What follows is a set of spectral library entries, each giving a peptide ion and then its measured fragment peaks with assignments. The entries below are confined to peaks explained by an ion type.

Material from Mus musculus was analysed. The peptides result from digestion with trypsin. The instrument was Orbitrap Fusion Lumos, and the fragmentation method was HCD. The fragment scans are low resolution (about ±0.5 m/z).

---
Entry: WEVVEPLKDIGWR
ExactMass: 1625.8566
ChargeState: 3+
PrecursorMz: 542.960
masses: [159.12, 288.11, 316.09, 418.19, 492.77, 531.25, 557.26, 606.73, 646.21, 656.27, 720.82, 774.39, 984.47, 985.39]
heights: [694, 141, 278, 104, 481, 342, 187, 204, 188, 1000, 773, 100, 211, 134]
annotation: ["imm. W", "a2", "b2", "y3", "y8++", "y4", "y9++", "y10++", "y5", "y11++", "y12++", "y6", "y8", "y8 isotope"]
How sure: 99%